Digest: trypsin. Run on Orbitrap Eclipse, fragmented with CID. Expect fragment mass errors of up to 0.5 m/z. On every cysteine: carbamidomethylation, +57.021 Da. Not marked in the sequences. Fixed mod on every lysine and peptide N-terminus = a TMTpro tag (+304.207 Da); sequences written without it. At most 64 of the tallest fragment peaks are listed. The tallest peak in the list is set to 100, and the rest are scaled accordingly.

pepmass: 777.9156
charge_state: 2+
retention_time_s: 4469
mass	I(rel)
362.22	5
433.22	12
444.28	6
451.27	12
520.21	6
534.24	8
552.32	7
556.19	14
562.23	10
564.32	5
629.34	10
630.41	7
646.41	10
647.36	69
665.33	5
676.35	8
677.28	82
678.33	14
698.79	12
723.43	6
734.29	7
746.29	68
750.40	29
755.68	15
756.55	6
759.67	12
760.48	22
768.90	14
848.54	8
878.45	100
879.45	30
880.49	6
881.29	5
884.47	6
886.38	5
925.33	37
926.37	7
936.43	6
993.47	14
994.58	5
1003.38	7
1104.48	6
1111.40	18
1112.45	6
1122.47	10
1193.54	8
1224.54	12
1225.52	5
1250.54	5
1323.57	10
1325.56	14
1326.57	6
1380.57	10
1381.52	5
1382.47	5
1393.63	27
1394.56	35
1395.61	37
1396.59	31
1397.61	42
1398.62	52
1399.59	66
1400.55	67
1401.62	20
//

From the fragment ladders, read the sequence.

Precursor (2+) at m/z 777.9156: neutral mass 1553.817 Da.

The y series is read from the C-terminus and starts from water plus a proton (19.018):
y? 444.28: +425.26 = a gap, left open
y? 878.45: +434.17 = a gap, left open
y? 993.47: +115.02 = D
y? 1122.47: +129.00 = E
y? 1193.54: +71.07 = A
The gap from the last y ion to the whole peptide (MH+) is 361.28, which corresponds to G with the terminal +304.21

Beginning at a proton (1.007), read the b ions from the N-terminus:
b1 362.22: +361.21 = G with the terminal +304.21
b2 433.22: +71.00 = A
b3 562.23: +129.01 = E
b4 677.28: +115.05 = D
b6 925.33: +248.05 = tentatively F + T, or M(+15.99) + T, order unknown
b7 1111.40: +186.07 = W
b8 1224.54: +113.14 = L/I
b9 1323.57: +99.03 = V
b10 1380.57: +57.00 = G
Going from the last b ion to the whole peptide (MH+ minus water): 156.24 = R

Partial sequence: GAED[248.05]WLVGR. Read L as L or I.

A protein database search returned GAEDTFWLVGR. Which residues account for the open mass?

TF weighs 248.116, for the gap of 248.05.
Whole peptide: calculated 1553.816 Da, measured 1553.817.

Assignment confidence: 0.99
Peak annotations: 362.22 [b1], 433.22 [b2], 444.28 [y4], 534.24 [a3], 562.23 [b3], 677.28 [b4], 678.33 [b4 isotope], 768.90 [prec-H2O²⁺], 878.45 [y7], 879.45 [y7 isotope], 925.33 [b6], 926.37 [b6 isotope], 993.47 [y8], 994.58 [y8 isotope], 1104.48 [y9-H2O], 1111.40 [b7], 1112.45 [b7 isotope], 1122.47 [y9], 1193.54 [y10], 1224.54 [b8], 1225.52 [b8 isotope], 1323.57 [b9], 1380.57 [b10], 1381.52 [b10 isotope]